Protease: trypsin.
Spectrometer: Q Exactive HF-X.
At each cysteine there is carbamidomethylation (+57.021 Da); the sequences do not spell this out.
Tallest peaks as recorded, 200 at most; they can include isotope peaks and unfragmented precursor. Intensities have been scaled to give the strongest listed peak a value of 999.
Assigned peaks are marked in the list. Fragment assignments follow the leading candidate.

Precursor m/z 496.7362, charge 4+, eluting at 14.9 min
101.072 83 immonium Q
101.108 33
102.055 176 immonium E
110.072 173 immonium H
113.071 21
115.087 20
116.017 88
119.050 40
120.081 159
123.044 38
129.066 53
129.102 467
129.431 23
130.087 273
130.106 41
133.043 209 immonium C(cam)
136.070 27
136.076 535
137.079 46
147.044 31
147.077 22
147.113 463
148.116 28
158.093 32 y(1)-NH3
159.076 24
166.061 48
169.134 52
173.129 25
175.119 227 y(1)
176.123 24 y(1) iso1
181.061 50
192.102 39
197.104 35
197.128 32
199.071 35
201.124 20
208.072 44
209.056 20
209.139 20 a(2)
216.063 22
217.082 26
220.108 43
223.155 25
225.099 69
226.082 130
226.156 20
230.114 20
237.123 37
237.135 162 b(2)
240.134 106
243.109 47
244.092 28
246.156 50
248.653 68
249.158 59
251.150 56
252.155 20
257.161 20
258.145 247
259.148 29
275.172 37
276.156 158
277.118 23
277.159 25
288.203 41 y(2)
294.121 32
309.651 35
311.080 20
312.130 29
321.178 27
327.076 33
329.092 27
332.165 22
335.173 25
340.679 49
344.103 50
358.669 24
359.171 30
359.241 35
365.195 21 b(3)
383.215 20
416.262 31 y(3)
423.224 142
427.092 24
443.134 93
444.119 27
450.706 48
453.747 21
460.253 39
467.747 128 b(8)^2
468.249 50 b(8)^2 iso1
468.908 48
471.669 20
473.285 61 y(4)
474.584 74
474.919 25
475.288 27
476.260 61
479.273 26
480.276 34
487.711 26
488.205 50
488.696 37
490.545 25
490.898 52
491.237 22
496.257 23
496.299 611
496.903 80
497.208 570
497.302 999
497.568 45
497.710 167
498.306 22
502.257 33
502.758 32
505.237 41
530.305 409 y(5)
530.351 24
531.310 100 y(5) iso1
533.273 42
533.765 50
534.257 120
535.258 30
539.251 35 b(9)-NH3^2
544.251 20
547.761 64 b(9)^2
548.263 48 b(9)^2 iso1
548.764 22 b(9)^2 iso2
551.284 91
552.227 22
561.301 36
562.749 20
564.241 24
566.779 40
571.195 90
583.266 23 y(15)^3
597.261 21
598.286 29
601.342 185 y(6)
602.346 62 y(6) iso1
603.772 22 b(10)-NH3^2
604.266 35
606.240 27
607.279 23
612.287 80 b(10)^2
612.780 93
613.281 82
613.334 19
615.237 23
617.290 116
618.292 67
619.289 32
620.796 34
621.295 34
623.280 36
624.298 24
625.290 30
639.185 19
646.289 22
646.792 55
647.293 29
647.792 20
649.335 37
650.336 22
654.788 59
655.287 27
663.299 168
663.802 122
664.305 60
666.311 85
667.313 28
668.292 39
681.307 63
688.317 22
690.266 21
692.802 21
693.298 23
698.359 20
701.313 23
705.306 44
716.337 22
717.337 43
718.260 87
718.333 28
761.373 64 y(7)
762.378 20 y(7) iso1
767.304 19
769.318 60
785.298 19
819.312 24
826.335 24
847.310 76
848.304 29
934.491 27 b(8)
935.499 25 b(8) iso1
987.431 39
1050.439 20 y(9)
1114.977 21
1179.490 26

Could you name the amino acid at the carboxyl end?
Arginine [R].

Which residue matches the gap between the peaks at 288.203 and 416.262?
The residue matching the gap of 128.059 is glutamine (Q), residue mass 128.059.

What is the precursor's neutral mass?
Mass (neutral) 1982.916 Da, computed as (m/z − 1.00728) × 4.

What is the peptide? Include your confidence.
VHQGRVEQCECAGGQIR
Estimated probability: 99%

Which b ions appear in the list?
b2, b3, b8, b9 and b10.

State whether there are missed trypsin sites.
1, namely after R5.